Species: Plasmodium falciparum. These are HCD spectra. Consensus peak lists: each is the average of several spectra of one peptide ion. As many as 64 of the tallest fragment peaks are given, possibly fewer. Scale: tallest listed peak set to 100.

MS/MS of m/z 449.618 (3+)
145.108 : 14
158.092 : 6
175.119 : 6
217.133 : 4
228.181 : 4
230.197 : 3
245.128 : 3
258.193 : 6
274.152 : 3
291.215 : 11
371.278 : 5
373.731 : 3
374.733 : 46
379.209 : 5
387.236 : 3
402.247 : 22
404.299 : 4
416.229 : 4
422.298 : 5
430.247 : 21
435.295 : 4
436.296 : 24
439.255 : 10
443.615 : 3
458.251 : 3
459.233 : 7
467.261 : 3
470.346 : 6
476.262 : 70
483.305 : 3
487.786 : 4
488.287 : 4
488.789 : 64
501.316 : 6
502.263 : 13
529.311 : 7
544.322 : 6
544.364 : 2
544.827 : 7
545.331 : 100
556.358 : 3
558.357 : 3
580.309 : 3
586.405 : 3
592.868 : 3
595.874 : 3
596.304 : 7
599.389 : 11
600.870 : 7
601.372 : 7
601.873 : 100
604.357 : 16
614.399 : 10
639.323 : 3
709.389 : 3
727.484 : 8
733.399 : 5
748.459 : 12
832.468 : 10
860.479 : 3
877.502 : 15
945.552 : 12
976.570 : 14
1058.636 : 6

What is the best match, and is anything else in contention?
#1 (itraq4)-IIVEK(itraq4)PFGR [99%]

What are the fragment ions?
y1 175.119 | y3 379.209 | y4 476.262 | y5 748.459 | y5^2 374.733 | y6 877.502 | y6^2 439.255 | y7 976.570 | y7^2 488.789 | y8^2 545.331 | b1 258.193 | b2 371.278 | b3 470.346 | b4 599.389 | b5^2 436.296 | b7^2 558.357 | y1-17 158.092 | y4-18 458.251 | y4-17 459.233 | y6-17 860.479 | y6-18^2 430.247 | a1 230.197 | p-18^3 443.615 | PF-28 internal 217.133 | PF internal 245.128 | EK(itraq4) internal 402.247 | VEK(itraq4)-18 internal 483.305 | VEK(itraq4) internal 501.316 | IVEK(itraq4) internal 614.399 | whole tag 145.108

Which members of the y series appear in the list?
y1, y3, y4, y5, y6, y7 and y8.

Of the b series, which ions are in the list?
b1, b2, b3, b4, b5 and b7.

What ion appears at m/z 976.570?
m/z 976.570, ion y7, the last 7 residues (VEKPFGR), charge 1+.